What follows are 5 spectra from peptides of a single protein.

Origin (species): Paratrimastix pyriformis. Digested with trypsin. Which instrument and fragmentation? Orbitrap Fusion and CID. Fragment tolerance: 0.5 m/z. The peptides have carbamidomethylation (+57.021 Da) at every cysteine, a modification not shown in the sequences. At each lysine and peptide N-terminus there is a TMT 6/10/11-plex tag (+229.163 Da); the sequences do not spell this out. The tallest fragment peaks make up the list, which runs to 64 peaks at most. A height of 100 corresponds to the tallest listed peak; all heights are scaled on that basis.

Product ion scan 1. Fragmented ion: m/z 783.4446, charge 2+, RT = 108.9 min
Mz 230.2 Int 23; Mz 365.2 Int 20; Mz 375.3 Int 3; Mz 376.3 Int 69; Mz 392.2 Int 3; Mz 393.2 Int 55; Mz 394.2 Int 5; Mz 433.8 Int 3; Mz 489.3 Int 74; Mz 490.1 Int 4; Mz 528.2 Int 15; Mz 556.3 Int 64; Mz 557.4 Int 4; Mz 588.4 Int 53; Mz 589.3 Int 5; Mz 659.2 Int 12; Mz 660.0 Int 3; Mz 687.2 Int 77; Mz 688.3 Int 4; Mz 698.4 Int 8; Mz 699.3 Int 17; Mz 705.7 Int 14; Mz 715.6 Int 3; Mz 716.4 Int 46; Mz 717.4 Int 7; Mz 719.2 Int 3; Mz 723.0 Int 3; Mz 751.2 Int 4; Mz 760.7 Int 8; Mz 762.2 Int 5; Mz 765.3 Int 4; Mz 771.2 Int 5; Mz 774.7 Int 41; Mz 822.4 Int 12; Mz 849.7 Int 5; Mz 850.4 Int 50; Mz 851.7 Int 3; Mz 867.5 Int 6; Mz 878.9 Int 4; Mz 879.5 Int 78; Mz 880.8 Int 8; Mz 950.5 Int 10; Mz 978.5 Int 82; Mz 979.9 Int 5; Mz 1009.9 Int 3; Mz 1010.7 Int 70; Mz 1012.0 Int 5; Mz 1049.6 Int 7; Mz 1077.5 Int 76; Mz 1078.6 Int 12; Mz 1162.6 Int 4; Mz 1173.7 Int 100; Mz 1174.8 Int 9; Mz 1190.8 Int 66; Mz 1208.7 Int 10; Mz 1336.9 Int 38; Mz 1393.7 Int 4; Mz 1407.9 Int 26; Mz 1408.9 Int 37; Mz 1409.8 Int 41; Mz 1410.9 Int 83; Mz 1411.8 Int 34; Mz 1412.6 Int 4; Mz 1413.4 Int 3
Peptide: YYMYQVLK
Certainty: firm
Other contenders: none in contention
Peaks accounted for:
365.2: a1
376.3: y1
393.2: b1
394.2: b1 M+1
489.3: y2
490.1: y2 M+1
528.2: a2
556.3: b2
557.4: b2 M+1
588.4: y3
589.3: y3 M+1
659.2: a3
687.2: b3
688.3: b3 M+1
698.4: y4-H2O
699.3: y4-NH3
716.4: y4
717.4: y4 M+1
774.7: precursor-H2O++
822.4: a4
850.4: b4
879.5: y5
950.5: a5
978.5: b5
1010.7: y6
1049.6: a6
1077.5: b6
1078.6: b6 M+1
1162.6: a7
1173.7: y7
1174.8: y7 M+1
1190.8: b7

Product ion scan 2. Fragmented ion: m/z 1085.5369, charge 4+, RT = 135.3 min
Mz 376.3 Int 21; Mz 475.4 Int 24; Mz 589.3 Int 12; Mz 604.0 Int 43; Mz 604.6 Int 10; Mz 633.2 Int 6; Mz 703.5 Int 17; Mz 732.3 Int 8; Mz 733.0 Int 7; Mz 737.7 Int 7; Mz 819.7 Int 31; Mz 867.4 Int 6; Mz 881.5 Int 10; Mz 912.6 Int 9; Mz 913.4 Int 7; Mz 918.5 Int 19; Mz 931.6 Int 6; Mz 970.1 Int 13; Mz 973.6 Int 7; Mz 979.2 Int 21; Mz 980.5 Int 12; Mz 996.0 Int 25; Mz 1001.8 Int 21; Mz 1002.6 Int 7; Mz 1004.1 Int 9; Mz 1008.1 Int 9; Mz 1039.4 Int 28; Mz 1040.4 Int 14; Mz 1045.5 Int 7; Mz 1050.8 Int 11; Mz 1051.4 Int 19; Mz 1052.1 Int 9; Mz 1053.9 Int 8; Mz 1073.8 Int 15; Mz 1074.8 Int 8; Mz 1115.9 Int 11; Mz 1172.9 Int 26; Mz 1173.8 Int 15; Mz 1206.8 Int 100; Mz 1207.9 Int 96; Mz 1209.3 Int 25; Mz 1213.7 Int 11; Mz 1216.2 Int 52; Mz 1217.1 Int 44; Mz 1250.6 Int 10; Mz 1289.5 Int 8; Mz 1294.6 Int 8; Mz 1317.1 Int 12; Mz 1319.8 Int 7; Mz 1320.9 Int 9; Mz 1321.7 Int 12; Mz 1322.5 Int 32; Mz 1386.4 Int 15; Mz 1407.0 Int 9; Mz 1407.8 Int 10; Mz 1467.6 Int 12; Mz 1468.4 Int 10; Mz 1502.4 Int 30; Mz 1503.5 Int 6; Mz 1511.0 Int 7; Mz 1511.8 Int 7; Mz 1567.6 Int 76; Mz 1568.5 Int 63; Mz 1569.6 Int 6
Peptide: VYADANTGRPEAYWNYENSPIEYSLPENYEVVK
Certainty: firm
Other contenders: none in contention
Peaks accounted for:
376.3: y1
475.4: y2
589.3: b9++
604.0: y8++
703.5: y4
819.7: b13++
912.6: b14++
980.5: y6
1051.4: b16++
1115.9: b17++
1172.9: b18++
1206.8: y8
1207.9: y8 M+1
1216.2: b19++
1319.8: y9
1407.0: y10
1407.8: y10 M+1
1467.6: b23++
1511.0: b24++
1567.6: b25++

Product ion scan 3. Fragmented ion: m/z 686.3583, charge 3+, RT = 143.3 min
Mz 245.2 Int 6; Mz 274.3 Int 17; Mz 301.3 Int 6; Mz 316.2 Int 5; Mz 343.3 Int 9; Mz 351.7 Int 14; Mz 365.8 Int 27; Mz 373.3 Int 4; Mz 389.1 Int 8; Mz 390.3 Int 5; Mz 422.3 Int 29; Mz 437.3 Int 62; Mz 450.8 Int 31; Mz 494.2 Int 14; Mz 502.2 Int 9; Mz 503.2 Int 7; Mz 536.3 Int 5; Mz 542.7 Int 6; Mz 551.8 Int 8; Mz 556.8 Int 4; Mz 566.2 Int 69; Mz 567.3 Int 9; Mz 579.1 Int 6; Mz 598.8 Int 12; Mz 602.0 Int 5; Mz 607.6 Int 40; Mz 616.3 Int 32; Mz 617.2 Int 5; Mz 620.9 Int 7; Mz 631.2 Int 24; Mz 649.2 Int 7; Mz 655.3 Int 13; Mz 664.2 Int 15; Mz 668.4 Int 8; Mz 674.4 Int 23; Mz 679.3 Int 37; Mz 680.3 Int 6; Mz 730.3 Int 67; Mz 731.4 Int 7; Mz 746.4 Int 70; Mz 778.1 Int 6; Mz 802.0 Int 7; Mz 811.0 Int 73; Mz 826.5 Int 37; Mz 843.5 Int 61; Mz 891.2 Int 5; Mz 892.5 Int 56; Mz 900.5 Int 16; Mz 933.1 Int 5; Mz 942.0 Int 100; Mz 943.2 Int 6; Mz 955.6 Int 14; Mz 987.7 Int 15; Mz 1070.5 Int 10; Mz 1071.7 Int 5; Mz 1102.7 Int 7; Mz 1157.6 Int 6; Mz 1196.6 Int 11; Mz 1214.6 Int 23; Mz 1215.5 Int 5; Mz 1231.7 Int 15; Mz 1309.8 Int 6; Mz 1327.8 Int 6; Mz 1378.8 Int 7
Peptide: ICQVLGSDEFLEYVR
Certainty: firm
Other contenders: none in contention
Peaks accounted for:
274.3: y2
343.3: b1
365.8: b4++
422.3: b5++
437.3: y3
450.8: b6++
494.2: b7++
551.8: b8++
566.2: y4
567.3: y4 M+1
598.8: y10-H2O++
607.6: b9-H2O++ or y10++
616.3: b9++
631.2: b3
655.3: y11-H2O++
664.2: y11++
679.3: y5
680.3: y5 M+1
730.3: b4
731.4: b4 M+1
746.4: b11++
778.1: y13++
802.0: b12-H2O++
811.0: b12++
826.5: y6
843.5: b5
892.5: b13++
900.5: b6
933.1: b14-H2O++
942.0: b14++
955.6: y7
987.7: b7
1070.5: y8
1071.7: y8 M+1
1102.7: b8
1157.6: y9
1196.6: y10-H2O
1214.6: y10
1215.5: y10 M+1
1231.7: b9
1327.8: y11
1378.8: b10

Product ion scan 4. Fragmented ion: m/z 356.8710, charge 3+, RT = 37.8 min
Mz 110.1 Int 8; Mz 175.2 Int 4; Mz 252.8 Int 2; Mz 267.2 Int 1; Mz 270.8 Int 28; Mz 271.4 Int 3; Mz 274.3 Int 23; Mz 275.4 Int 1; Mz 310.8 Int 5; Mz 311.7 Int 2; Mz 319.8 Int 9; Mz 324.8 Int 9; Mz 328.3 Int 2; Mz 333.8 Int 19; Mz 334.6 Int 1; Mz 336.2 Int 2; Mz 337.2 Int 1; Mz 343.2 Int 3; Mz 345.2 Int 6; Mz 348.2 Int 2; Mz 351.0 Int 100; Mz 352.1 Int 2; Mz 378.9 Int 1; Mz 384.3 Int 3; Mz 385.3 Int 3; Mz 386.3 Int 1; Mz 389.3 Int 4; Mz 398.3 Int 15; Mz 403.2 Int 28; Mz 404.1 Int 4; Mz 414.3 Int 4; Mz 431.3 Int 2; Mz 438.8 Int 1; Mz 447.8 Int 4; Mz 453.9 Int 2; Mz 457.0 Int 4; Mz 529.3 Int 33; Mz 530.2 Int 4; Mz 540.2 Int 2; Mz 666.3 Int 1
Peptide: LADHEVR
Certainty: firm
Other contenders: none in contention
Peaks accounted for:
110.1: imm. H
175.2: y1
270.8: y4++
274.3: y2
324.8: b4-H2O++
328.3: y5++
333.8: b4++
343.2: b1
351.0: precursor-H2O+++
385.3: y3-H2O
398.3: b5++
403.2: y3
404.1: y3 M+1
414.3: b2
447.8: b6++
529.3: b3
530.2: b3 M+1
540.2: y4

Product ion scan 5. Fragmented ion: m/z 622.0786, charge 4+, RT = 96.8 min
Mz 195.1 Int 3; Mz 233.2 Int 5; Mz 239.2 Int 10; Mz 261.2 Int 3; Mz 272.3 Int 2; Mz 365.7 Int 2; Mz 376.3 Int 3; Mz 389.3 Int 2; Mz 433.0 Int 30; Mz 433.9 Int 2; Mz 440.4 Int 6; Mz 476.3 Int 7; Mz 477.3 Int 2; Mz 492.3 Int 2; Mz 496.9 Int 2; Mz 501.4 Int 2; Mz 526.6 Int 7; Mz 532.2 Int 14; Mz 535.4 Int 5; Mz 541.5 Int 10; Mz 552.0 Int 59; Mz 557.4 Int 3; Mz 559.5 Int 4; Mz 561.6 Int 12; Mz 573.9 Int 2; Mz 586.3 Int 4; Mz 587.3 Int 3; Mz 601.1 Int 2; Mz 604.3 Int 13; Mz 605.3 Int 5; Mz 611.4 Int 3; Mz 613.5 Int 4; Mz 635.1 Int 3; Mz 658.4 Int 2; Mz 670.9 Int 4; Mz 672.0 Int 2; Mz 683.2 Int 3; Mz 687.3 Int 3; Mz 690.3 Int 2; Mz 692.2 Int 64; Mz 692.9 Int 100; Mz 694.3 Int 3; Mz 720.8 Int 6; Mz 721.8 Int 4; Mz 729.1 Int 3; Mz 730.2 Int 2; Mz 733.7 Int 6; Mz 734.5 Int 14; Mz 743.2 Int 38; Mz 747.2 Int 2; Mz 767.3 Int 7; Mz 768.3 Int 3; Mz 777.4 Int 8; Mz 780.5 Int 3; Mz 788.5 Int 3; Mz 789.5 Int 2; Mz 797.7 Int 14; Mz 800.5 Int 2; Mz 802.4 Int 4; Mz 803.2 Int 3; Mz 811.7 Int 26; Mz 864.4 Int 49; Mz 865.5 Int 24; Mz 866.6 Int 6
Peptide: KYELEFDTHPYQGFPR
Certainty: firm
Other contenders: none in contention
Peaks accounted for:
433.0: y7++
476.3: y4
477.3: y4 M+1
501.4: y8++
541.5: b9+++
552.0: y9++
559.5: a1
561.6: b5++
604.3: y5
605.3: y5 M+1
692.2: b7++
743.2: b8++
767.3: y6
768.3: y6 M+1
811.7: b9++
864.4: y7
865.5: y7 M+1

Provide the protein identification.
non-specific serine/threonine protein kinase (PAPYR_4333, A0ABQ8UPF8).

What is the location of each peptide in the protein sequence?
VYADANTGRPEAYWNYENSPIEYSLPENYEVVK (27-59), LADHEVR (145-151), YYMYQVLK (152-159), ICQVLGSDEFLEYVR (262-276), KYELEFDTHPYQGFPR (277-292).

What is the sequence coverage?
79 of 420 residues covered (19%).